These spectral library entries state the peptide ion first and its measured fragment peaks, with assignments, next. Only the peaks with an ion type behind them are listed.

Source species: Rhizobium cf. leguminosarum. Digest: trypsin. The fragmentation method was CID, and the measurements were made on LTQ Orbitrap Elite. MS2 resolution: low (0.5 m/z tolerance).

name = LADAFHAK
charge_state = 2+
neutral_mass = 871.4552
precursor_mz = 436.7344
# MZ | relative abundance | assignment
688.22 | 100 | y6
689.22 | 35 | y6 isotope
344.50 | 25 | y6²⁺
184.93 | 25 | b2
759.29 | 19 | y7
427.66 | 19 | parent-H2O²⁺
380.04 | 17 | y7²⁺
156.91 | 15 | a2
502.18 | 14 | y4
300.02 | 13 | b3
573.27 | 11 | y5
760.28 | 7 | y7 isotope
655.27 | 6 | b6
574.26 | 5 | y5 isotope
726.17 | 5 | b7
371.02 | 4 | b4
503.10 | 4 | y4 isotope
355.10 | 4 | y3
670.21 | 3 | y6-H2O
490.20 | 3 | a5
656.21 | 2 | b6 isotope
727.03 | 1 | b7 isotope
Conf.: very strong